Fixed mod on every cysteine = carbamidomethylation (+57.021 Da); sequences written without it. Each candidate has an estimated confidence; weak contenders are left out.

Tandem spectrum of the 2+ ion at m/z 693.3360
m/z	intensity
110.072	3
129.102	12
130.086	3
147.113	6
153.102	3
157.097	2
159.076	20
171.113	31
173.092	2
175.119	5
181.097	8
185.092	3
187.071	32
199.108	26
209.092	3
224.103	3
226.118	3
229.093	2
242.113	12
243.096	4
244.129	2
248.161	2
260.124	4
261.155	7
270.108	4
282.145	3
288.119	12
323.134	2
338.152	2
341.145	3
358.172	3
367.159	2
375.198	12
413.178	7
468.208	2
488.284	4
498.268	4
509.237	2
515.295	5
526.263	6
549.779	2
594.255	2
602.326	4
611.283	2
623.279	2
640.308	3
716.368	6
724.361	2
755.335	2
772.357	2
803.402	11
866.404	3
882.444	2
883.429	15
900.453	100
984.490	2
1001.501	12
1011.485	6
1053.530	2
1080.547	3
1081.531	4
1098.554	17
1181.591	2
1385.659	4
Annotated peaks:
147.113,y1
261.155,y2
375.198,y3
488.284,y4
602.326,y5
716.368,y6
803.402,y7
900.453,y8
1001.501,y9
1098.554,y10
549.779,y10++
187.071,b2
288.119,b3
129.102,y1-H2O
130.086,y1-NH3
244.129,y2-NH3
358.172,y3-NH3
882.444,y8-H2O
883.429,y8-NH3
1080.547,y10-H2O
1081.531,y10-NH3
1181.591,y11-H2O
270.108,b3-H2O
367.159,b4-H2O
468.208,b5-H2O
159.076,a2
260.124,a3
1385.659,parent
157.097,int. PS-CO
171.113,int. TP-CO
173.092,int. AT
181.097,int. TP-H2O
185.092,int. PS
199.108,int. TP
229.093,int. NN
413.178,int. PSNN
526.263,int. PSNNI
611.283,int. PTPSNN
640.308,int. PSNNIN
Possible identities:
1. DATPTPSNNINNK	0.99
PTMs: none; Chemical formula: C56H92N18O23; Mass error: -0.6 ppm; Backbone bonds with an ion: 11 of 12; Precursor neutral mass: 1384.657 Da

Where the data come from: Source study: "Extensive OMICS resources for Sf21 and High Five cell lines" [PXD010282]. Species in the dataset: Spodoptera frugiperda and Trichoplusia ni. The sample: strain: Sf21; material: cells; extract: tryptic peptides, high pH reversed-phase prefractionated; method: MaxQuant Andromeda peak list, HCD FTMS. Proteolysis was carried out with trypsin. Fragment peaks have been charge-reduced to 1+ wherever their charge could be determined.